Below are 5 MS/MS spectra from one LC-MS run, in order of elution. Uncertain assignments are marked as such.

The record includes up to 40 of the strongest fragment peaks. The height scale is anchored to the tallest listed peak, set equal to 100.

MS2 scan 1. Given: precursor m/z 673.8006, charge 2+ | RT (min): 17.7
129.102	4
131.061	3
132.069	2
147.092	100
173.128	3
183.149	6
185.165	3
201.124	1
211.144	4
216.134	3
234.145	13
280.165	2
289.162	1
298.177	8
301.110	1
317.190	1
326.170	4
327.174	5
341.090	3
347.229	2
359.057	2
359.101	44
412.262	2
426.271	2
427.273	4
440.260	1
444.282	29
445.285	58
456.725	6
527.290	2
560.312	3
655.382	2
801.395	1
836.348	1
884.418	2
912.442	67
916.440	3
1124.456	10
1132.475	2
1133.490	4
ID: no reliable match

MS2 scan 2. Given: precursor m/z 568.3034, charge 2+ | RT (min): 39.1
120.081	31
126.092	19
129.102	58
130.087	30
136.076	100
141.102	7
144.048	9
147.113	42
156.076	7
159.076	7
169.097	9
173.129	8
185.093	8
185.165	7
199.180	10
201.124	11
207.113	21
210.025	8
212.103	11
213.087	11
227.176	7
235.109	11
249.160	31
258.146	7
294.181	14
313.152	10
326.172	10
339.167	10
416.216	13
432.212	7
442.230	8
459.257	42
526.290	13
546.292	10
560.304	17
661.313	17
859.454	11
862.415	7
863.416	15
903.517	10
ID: IYDAITPNTK
How sure: 90%
Alternative assignments: n/a
Formula: C51H82N12O17 | Calculated monoisotopic mass: 1134.5921 Da | Precursor mass error: +0.1 ppm
Annotated peaks:
120.081	31	?
126.092	19	?
129.102	58	y(1)-H2O
130.087	30	y(1)-NH3
136.076	100	Imm-Y
141.102	7	?
144.048	9	?
147.113	42	y(1)
156.076	7	?
159.076	7	?
169.097	9	?
173.129	8	?
185.093	8	?
185.165	7	?
199.180	10	?
201.124	11	?
207.113	21	?
210.025	8	?
212.103	11	int(PN)
213.087	11	?
227.176	7	?
235.109	11	?
249.160	31	a(2)
258.146	7	?
294.181	14	?
313.152	10	int(TPN)
326.172	10	?
339.167	10	?
416.216	13	?
432.212	7	?
442.230	8	y(4)-NH3
459.257	42	y(4)
526.290	13	?
546.292	10	?
560.304	17	y(5)
661.313	17	?
859.454	11	y(8)
862.415	7	?
863.416	15	?
903.517	10	?

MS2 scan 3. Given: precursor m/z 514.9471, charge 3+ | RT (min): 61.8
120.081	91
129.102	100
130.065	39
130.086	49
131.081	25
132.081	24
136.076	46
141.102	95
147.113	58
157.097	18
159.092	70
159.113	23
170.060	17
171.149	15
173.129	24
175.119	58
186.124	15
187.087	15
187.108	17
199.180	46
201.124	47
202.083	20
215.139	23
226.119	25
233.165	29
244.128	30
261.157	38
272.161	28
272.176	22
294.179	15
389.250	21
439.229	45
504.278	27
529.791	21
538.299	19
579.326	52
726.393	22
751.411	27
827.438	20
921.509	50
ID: ILEEHGINVVYTR
How sure: 95%
Alternative assignments: n/a
Formula: C69H111N19O21 | Calculated monoisotopic mass: 1541.8202 Da | Precursor mass error: -0.5 ppm
Annotated peaks:
120.081	91	?
129.102	100	?
130.065	39	?
130.086	49	?
131.081	25	?
132.081	24	?
136.076	46	Imm-Y
141.102	95	?
147.113	58	?
157.097	18	?
159.092	70	?
159.113	23	?
170.060	17	?
171.149	15	?
173.129	24	?
175.119	58	y(1)
186.124	15	?
187.087	15	?
187.108	17	?
199.180	46	a(2)
201.124	47	?
202.083	20	?
215.139	23	?
226.119	25	?
233.165	29	?
244.128	30	?
261.157	38	?
272.161	28	?
272.176	22	?
294.179	15	?
389.250	21	?
439.229	45	y(3)
504.278	27	?
529.791	21	y(9)²⁺
538.299	19	y(4)
579.326	52	?
726.393	22	?
751.411	27	y(6)
827.438	20	?
921.509	50	y(8)

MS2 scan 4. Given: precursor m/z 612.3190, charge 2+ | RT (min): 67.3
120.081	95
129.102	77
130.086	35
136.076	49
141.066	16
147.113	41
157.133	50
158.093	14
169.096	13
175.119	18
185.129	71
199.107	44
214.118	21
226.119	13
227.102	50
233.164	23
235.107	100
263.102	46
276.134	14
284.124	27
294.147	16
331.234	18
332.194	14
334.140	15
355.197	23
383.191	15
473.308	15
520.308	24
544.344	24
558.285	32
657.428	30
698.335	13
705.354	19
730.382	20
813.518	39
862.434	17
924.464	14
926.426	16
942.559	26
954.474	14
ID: IALFQEEVM(+15.99)K
How sure: 60%
Alternative assignments: n/a
Annotated peaks:
120.081	95	Imm-F
129.102	77	y(1)-H2O
130.086	35	y(1)-NH3
136.076	49	?
141.066	16	?
147.113	41	y(1)
157.133	50	a(2)
158.093	14	?
169.096	13	?
175.119	18	?
185.129	71	b(2)
199.107	44	?
214.118	21	?
226.119	13	?
227.102	50	?
233.164	23	?
235.107	100	?
263.102	46	?
276.134	14	?
284.124	27	?
294.147	16	y(2)
331.234	18	?
332.194	14	?
334.140	15	?
355.197	23	?
383.191	15	?
473.308	15	?
520.308	24	?
544.344	24	?
558.285	32	?
657.428	30	?
698.335	13	?
705.354	19	?
730.382	20	?
813.518	39	?
862.434	17	y(7)-CH4SO
924.464	14	?
926.426	16	y(7)
942.559	26	?
954.474	14	?

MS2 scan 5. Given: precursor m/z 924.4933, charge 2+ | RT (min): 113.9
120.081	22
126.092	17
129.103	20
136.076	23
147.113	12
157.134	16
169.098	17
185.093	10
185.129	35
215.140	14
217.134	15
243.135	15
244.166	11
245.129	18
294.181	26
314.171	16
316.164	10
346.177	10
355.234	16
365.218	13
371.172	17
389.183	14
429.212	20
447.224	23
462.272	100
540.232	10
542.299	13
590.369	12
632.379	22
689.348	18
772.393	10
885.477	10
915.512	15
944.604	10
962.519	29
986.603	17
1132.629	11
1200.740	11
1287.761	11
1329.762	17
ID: LAEAPSFGLPIVLYDDK
How sure: 85%
Alternative assignments: n/a
Formula: C87H134N18O26 | Calculated monoisotopic mass: 1846.9717 Da | Precursor mass error: +0.2 ppm
Annotated peaks:
120.081	22	Imm-F
126.092	17	?
129.103	20	y(1)-H2O
136.076	23	Imm-Y
147.113	12	y(1)
157.134	16	a(2)
169.098	17	?
185.093	10	?
185.129	35	b(2)
215.140	14	?
217.134	15	?
243.135	15	?
244.166	11	?
245.129	18	?
294.181	26	?
314.171	16	b(3)
316.164	10	?
346.177	10	?
355.234	16	?
365.218	13	?
371.172	17	?
389.183	14	int(PSFG)
429.212	20	?
447.224	23	?
462.272	100	?
540.232	10	y(4)
542.299	13	?
590.369	12	?
632.379	22	?
689.348	18	?
772.393	10	?
885.477	10	?
915.512	15	?
944.604	10	?
962.519	29	y(8)
986.603	17	?
1132.629	11	y(10)
1200.740	11	?
1287.761	11	?
1329.762	17	?

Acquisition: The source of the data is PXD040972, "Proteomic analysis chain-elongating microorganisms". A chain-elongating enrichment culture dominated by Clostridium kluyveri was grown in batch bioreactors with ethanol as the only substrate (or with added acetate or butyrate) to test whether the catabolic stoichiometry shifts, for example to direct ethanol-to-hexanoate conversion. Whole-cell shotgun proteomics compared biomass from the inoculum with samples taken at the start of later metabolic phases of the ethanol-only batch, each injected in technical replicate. Sample details: organism: Clostridium kluyveri-dominated enrichment culture; material: cell pellet; medium: mineral medium. Proteolysis was carried out with trypsin. Fragmentation by HCD; spectra measured on Q Exactive.